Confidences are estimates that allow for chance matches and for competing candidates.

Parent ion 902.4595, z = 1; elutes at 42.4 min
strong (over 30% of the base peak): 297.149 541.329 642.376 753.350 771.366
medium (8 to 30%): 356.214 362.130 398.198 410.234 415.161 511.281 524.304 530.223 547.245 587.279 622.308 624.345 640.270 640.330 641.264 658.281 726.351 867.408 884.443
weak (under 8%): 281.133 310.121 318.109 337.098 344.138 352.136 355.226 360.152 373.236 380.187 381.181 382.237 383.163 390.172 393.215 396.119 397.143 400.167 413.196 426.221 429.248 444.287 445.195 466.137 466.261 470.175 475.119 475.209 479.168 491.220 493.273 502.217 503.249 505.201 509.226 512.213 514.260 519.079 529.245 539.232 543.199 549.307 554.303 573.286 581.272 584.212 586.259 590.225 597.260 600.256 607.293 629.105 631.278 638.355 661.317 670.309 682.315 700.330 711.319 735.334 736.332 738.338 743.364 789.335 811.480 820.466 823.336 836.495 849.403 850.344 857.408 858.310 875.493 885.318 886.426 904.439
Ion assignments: 297.15 PAQ internal, 355.23 y3-H2O, 362.13 b3, 373.24 y3, 398.20 TPAQ internal, 410.23 PAQL internal, 512.21 b5-H2O, 524.30 y5-NH3, 530.22 b5, 541.33 y5, 640.27 b6-H2O, 641.26 b6-NH3, 642.38 y6, 658.28 b6, 743.36 a7, 753.35 b7-H2O, 771.37 b7, 884.44 precursor-H2O
Leading candidate: METPAQLL (99%)
PTMs: none; Chemical formula: C39H67N9O13S; Monoisotopic mass: 901.4579 Da; Error: -6.3 ppm; Explained intensity: 54%; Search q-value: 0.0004; Order not fixed by the main ion series: M1-E2, P4-A5

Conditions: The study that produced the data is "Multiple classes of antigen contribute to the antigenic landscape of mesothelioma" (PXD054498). The biological source of the sample is Homo sapiens. Recorded for this sample: material: pleural effusion cells; clinical group: epithelioid malignant pleural mesothelioma; extract: HLA class I peptides (W6/32 immunoprecipitation). These are peptides measured without any protease digest. Instrument used: Bruker Daltonics timsTOF series.